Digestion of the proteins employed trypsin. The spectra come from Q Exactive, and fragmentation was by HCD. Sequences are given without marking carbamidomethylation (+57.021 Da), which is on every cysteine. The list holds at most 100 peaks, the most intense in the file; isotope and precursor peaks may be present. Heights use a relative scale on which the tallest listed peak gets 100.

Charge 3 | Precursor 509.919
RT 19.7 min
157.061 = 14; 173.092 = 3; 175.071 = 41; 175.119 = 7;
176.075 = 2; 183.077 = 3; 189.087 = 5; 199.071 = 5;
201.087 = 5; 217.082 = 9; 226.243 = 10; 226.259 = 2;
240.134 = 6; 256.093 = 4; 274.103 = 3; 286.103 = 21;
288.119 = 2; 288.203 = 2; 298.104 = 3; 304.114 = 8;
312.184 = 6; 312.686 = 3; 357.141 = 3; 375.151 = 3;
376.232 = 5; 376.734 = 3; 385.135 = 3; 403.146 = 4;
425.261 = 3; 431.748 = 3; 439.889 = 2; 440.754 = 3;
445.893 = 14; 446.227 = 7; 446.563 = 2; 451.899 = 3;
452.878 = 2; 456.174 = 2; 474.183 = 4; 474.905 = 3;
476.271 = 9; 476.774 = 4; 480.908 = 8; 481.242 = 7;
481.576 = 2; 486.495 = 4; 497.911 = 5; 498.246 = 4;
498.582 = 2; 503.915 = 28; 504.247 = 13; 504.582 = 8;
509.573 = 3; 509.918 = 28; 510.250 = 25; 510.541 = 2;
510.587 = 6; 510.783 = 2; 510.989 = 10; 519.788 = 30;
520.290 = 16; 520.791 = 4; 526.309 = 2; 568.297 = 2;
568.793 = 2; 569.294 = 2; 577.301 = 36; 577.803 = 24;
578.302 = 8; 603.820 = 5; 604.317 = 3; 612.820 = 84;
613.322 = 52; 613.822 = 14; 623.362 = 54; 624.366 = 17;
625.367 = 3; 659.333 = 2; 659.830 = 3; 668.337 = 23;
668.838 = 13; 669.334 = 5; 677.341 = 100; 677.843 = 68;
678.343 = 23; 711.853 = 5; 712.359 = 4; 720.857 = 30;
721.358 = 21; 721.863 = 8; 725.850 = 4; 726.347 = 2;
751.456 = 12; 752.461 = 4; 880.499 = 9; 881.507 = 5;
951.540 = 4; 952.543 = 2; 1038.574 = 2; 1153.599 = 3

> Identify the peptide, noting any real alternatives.
1. SSEADSAEKPTHIR (0.99)

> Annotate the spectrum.
b2-H2O 157.061, internal EA-CO 173.092, b2 175.071, y1 175.119, b2 iso1 176.075, internal EA-H2O 183.077, internal SE-CO 189.087, internal SE-H2O 199.071, internal EA 201.087, internal SE 217.082, internal ADS-H2O 256.093, internal ADS 274.103, b3-H2O 286.103, internal SEA 288.119, y2 288.203, b3 304.114, y5++ 312.184, y5++ iso1 312.686, b4-H2O 357.141, b4 375.151, y6++ 376.232, y6++ iso1 376.734, internal SEAD 403.146, y3 425.261, y7-H2O++ 431.748, y7++ 440.754, y12+++ 451.899, y8++ 476.271, y8++ iso1 476.774, y13+++ 480.908, y13+++ iso1 481.242, y13+++ iso2 481.576, precursor-H2O+++ 503.915, precursor-H2O+++ iso1 504.247, precursor-H2O+++ iso2 504.582, precursor+++ 509.918, precursor+++ iso1 510.250, precursor+++ iso2 510.587, y9++ 519.788, y9++ iso1 520.290, y9++ iso2 520.791, y4 526.309, y10-H2O++ 568.297, y10-NH3++ 568.793, y10-NH3++ iso1 569.294, y10++ 577.301, y10++ iso1 577.803, y10++ iso2 578.302, y11-H2O++ 603.820, y11-H2O++ iso1 604.317, y11++ 612.820, y11++ iso1 613.322, y11++ iso2 613.822, y5 623.362, y5 iso1 624.366, y5 iso2 625.367, y12-H2O++ 668.337, y12-H2O++ iso1 668.838, y12-H2O++ iso2 669.334, y12++ 677.341, y12++ iso1 677.843, y12++ iso2 678.343, y13-H2O++ 711.853, y13-H2O++ iso1 712.359, y13++ 720.857, y13++ iso1 721.358, y13++ iso2 721.863, y6 751.456, y6 iso1 752.461, y7 880.499, y7 iso1 881.507, y8 951.540, y8 iso1 952.543, y9 1038.574, y10 1153.599